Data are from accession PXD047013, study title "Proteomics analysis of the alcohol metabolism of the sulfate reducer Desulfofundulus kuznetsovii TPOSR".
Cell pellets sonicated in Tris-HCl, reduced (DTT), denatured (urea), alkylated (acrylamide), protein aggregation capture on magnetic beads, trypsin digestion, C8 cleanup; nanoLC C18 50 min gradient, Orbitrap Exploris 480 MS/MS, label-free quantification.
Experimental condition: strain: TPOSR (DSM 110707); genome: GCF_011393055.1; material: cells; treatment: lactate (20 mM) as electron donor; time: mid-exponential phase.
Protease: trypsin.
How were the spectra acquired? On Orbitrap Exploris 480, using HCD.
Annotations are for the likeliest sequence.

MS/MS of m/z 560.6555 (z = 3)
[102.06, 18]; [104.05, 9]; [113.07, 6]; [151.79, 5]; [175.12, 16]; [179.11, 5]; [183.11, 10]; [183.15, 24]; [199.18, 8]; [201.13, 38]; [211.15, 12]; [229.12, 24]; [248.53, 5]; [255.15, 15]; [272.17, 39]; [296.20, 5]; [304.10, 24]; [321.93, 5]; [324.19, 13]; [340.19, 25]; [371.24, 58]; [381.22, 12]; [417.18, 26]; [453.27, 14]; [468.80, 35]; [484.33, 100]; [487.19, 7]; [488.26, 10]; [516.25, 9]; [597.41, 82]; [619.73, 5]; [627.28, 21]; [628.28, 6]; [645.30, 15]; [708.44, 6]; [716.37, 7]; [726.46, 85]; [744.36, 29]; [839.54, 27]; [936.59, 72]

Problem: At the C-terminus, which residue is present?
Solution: R, that is, arginine.

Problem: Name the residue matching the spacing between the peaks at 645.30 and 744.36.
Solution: Gap: 99.06 | Match: valine (V) | Residue mass: 99.07

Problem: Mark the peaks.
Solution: 175.12 y1; 272.17 y2; 371.24 y3; 484.33 y4; 597.41 y5; 726.46 y6; 839.54 y7; 936.59 y8; 468.80 y8²⁺; 229.12 b2; 645.30 b6; 744.36 b7; 255.15 y2-NH3; 708.44 y6-H2O; 324.19 b3-H2O; 381.22 b4-H2O; 627.28 b6-H2O; 102.06 a1; 201.13 a2; 183.15 int(PL-CO); 211.15 int(PL); 304.10 int(GMD); 340.19 int(PLE); 417.18 int(LGMD); 104.05 imm(M)

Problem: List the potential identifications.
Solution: EVLGMDVPLELIVPR
Conf.: confident, 99%
Alternative assignments: n/a